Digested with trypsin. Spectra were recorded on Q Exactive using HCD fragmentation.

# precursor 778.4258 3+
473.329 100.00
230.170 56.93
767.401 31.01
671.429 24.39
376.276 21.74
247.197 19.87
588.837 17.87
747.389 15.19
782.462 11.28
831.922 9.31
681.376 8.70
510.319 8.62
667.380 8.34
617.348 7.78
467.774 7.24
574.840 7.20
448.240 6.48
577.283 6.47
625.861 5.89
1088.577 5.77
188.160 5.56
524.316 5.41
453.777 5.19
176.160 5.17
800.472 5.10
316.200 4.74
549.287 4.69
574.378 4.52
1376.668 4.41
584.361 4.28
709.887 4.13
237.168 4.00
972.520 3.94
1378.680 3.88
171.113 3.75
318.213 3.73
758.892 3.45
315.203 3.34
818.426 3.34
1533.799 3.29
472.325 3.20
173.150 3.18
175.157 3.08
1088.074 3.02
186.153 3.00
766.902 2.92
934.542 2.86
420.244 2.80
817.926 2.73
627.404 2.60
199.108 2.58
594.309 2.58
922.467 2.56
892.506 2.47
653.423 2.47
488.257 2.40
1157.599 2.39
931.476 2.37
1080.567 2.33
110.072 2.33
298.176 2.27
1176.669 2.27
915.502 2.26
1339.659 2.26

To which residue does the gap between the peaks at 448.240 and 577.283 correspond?
A residue mass of 129.043, that of glutamate (E), matches the observed gap of 129.043.

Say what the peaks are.
171.113 -> internal PT-CO, 199.108 -> internal PT, 230.170 -> whole tag, 237.168 -> y2^2, 376.276 -> y1, 420.244 -> a1, 448.240 -> b1, 467.774 -> b3^2, 473.329 -> y2, 524.316 -> b4^2, 549.287 -> a2, 574.378 -> y3, 577.283 -> b2, 588.837 -> b5^2, 617.348 -> b6^2, 653.423 -> y4-H2O, 671.429 -> y4, 681.376 -> b7^2, 709.887 -> b8^2, 758.892 -> b9-NH3^2, 767.401 -> b9^2, 782.462 -> y5-H2O, 800.472 -> y5, 831.922 -> b10^2, 915.502 -> y6, 922.467 -> b12-NH3^2, 934.542 -> b3, 972.520 -> y7, 1157.599 -> y9, 1176.669 -> b5, 1533.799 -> b9

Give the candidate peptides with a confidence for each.
1. (tmt)-W(diox)EK(tmt)LEGQGDEPTPK(tmt) (prob. 0.90)

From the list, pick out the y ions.
y1, y2, y3, y4, y5, y6, y7 and y9.

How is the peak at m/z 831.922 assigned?
m/z: 831.922 | Ion: b10^2 | Description: the first 10 residues (WEKLEGQGDE), charge 2+

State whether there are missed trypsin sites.
1, located after K3.

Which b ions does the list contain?
b1, b2, b3, b4, b5, b6, b7, b8, b9 and b10.